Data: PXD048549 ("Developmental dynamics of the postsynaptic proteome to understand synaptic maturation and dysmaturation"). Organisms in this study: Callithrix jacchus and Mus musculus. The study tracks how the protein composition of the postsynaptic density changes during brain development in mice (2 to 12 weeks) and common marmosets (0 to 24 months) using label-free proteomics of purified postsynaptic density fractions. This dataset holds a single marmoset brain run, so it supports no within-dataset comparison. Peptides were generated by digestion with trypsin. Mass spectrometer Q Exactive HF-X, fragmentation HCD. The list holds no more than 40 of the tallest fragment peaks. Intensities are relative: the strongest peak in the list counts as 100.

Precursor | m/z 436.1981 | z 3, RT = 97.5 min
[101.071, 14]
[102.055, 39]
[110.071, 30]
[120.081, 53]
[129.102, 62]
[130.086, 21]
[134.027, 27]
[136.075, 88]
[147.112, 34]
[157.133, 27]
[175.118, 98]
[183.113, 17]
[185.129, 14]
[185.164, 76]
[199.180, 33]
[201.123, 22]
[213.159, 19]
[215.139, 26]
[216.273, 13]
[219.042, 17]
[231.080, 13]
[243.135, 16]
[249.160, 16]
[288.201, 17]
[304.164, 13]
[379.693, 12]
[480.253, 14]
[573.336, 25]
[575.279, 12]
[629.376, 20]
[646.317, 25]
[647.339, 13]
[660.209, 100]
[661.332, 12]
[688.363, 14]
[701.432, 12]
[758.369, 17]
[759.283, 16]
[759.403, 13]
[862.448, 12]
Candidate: C(+58.01)GEPC(+58.01)KGEVLR (confidence 99%)
Mods: carboxymethylation on C1 and carboxymethylation on C5 | Formula: C52H87N15O20S2 | Calculated mass: 1305.5693 Da | Precursor mass error: +2.4 ppm | Intensity explained: 23% | Cleavages seen: 7 of 10 | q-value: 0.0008 | Measured neutral mass: 1305.572 Da
Peaks accounted for:
Imm-E 102.055
a1 134.027
y1 175.118
b2 219.042
y2 288.201
y8++ 480.253
y5 573.336
y6 701.432
y7 862.448